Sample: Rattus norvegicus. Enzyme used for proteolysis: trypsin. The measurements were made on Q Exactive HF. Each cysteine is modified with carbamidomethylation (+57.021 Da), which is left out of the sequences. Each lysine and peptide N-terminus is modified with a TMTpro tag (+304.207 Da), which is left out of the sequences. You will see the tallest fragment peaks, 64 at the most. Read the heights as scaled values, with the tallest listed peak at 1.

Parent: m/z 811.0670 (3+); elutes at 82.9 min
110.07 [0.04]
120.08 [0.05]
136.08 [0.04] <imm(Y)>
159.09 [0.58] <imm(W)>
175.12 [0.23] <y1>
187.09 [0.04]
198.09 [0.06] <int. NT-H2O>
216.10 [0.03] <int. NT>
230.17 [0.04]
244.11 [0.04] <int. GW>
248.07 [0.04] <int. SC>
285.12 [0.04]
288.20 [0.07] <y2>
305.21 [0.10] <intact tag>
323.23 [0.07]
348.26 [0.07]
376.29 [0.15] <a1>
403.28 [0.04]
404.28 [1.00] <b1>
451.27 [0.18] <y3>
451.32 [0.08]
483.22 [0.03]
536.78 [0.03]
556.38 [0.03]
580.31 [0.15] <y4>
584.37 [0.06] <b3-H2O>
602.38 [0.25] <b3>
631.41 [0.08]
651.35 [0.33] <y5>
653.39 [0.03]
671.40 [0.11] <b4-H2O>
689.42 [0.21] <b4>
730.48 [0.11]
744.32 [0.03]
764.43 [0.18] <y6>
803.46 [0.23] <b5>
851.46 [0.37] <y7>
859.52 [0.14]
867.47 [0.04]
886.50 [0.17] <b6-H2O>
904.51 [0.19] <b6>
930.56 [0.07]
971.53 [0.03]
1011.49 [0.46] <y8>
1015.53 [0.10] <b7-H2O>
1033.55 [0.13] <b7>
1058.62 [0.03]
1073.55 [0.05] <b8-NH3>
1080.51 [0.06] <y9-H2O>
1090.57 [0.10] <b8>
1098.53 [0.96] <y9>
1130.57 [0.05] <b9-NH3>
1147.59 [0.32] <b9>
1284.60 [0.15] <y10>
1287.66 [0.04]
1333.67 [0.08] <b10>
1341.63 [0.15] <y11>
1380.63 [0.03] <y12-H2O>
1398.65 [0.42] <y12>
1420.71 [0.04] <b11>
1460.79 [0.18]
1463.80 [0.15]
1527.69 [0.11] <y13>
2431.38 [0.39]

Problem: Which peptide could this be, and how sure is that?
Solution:
1. VPTSNTEGGWSCSLAEYIR - very high

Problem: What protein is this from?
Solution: E3 ubiquitin-protein ligase UBR4 (Ubr4, Q2TL32), residues 5121 to 5139.

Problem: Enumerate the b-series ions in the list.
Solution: b1, b3, b4, b5, b6, b7, b8, b9, b10 and b11.